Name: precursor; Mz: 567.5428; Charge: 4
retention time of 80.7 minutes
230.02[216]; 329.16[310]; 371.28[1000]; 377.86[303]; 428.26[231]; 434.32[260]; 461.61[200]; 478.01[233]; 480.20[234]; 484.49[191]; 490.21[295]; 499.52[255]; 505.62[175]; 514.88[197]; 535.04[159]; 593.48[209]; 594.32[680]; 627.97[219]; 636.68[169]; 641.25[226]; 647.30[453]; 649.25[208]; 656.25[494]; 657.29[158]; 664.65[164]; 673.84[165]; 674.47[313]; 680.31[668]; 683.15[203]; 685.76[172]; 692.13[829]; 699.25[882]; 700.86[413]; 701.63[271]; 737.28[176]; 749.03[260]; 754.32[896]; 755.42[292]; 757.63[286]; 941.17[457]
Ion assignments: b2 at 230.02; b3 at 329.16; b7^2+ or y6^2+ at 377.86; b4 at 428.26; y7^2+ at 434.32; y8^2+ at 478.01; y4 at 480.20; b14^3+ or y13^3+ at 505.62; y5 at 594.32; y17^3+ at 647.30; y18^3+ at 680.31; b13-H2O^2+ at 692.13; b13^2+ at 700.86; y6-NH3 at 737.28; y6 at 754.32; y6 M+1 at 755.42; b14^2+ or y13^2+ at 757.63
Candidate sequences:
- DNVVPKTVKNFASLC[Carbamidomethyl]NGFEK (confident)
PTMs: carbamidomethylation on C15 | Chemical formula: C100H159N27O31S | Monoisotopic mass: 2266.1416 Da | Error: +0.2 ppm | Matched intensity: 49% | Backbone bonds with an ion: 8 of 19 | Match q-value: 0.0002 | Taxon: Schizosaccharomyces pombe | Precursor neutral mass: 2266.142 Da

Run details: The material is from Schizosaccharomyces pombe OY26. Sample conditions: strain: oy26; material: whole cell lysate; extract: in-gel digest with AspN. Peptides were generated by digestion with Asp-N. Data were collected with CID fragmentation on LTQ Orbitrap Elite. Fragment m/z values are accurate only to about 0.5.